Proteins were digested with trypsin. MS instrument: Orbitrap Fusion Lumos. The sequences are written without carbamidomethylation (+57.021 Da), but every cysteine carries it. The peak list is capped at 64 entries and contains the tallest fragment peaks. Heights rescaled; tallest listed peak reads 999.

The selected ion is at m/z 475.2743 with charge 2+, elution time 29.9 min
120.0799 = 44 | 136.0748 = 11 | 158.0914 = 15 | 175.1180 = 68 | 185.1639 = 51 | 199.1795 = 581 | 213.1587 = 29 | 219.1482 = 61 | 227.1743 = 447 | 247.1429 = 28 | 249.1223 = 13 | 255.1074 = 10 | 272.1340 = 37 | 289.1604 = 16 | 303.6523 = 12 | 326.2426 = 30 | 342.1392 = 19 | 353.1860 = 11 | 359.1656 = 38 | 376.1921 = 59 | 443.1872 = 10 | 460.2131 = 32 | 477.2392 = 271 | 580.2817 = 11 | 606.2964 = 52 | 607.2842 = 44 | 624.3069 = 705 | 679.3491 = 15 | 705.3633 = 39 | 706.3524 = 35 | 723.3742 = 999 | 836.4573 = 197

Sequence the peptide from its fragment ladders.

Precursor: m/z 475.2743; charge: 2+; neutral mass: 948.534 Da.

y-ion ladder, read starting at the C-terminus, from H2O plus a proton (19.018):
y1 175.1180: +156.1002 = R
y2 289.1604: +114.0424 = N
y3 376.1921: +87.0317 = S
y4 477.2392: +101.0471 = T
y5 624.3069: +147.0677 = F
y6 723.3742: +99.0673 = V
y7 836.4573: +113.0831 = L/I
Subtracting the last y ion from MH+: 113.08 = L/I

b ions in order from the N-terminus, measured from a proton (1.007):
b2 227.1743: +226.1670 = a mass that would fit L/I + L/I
b3 326.2426: +99.0683 = V

Calculated mass 948.539 Da; matched peptide ILVFTSNR. Telling L from I takes more than these masses.

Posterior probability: 99%
Labelled peaks:
immonium F 120.0799
y1-NH3 158.0914
y1 175.1180
internal-LV-CO 185.1639
a2 199.1795
internal-LV 213.1587
internal-VF-CO 219.1482
b2 227.1743
internal-VF 247.1429
internal-FT 249.1223
y2-NH3 272.1340
y2 289.1604
y5-H2O^2+ 303.6523
b3 326.2426
y6-H2O^2+ 353.1860
y3-NH3 359.1656
y3 376.1921
y4-NH3 460.2131
y4 477.2392
y5-H2O 606.2964
y5-NH3 607.2842
y5 624.3069
y6-H2O 705.3633
y6-NH3 706.3524
y6 723.3742
y7 836.4573